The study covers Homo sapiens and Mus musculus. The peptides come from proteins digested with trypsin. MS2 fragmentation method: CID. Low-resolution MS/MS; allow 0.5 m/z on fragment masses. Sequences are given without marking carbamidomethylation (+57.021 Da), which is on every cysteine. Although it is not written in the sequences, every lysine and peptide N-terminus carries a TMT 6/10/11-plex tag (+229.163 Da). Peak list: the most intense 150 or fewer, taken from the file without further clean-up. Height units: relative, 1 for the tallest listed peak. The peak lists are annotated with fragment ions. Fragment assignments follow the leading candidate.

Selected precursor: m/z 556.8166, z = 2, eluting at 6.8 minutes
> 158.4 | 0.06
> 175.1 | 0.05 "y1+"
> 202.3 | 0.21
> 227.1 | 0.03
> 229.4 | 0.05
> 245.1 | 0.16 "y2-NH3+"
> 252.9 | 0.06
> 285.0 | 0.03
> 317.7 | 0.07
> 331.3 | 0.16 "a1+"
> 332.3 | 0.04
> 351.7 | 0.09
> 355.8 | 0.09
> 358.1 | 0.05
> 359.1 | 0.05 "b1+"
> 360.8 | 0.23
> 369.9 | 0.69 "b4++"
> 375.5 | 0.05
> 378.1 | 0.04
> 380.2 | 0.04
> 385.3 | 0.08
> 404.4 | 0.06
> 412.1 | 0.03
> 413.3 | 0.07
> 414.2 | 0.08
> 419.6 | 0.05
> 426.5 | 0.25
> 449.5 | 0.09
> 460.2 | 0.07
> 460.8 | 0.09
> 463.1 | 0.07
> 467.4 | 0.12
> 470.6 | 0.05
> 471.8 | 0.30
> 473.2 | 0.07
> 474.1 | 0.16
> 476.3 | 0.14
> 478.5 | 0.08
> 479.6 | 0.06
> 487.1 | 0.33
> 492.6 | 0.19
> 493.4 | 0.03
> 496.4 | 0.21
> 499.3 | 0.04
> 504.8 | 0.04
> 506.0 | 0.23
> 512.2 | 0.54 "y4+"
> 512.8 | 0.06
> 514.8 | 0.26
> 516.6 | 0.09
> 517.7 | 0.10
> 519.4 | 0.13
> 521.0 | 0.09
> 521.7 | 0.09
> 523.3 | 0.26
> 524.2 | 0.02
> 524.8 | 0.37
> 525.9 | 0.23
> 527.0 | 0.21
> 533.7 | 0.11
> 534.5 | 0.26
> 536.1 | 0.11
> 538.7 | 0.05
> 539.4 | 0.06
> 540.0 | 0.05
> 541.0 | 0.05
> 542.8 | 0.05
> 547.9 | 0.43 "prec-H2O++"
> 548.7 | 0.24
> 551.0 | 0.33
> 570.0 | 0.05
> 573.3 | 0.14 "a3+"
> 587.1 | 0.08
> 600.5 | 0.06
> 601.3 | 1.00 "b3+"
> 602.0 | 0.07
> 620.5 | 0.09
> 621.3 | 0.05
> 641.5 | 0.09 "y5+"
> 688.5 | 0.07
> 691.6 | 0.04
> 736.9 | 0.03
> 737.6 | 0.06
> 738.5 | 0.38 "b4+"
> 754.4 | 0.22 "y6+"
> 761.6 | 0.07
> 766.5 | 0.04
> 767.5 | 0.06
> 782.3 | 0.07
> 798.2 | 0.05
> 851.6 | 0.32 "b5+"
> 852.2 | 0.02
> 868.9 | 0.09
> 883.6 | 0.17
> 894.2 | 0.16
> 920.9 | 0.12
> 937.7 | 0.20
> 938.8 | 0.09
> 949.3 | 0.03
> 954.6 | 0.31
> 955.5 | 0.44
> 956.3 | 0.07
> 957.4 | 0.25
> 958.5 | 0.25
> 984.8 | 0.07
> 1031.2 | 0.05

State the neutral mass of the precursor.
1111.619 Da, calculated as (m/z − 1.00728) × 2.

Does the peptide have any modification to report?
Negative.

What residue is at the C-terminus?
Arginine, i.e. R.

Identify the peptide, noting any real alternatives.
EIEHLSR - fairly confident

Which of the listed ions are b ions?
b1, b3, b4 and b5.

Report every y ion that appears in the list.
y1, y4, y5 and y6.

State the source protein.
Structural maintenance of chromosomes protein 2 (SMC2, O95347, Homo sapiens), residues 226 to 232 (not unique: other genes encoding it, 1).

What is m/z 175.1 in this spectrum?
The ion observed at m/z 175.1 is y1+. It represents the last residue (R), charge 1+.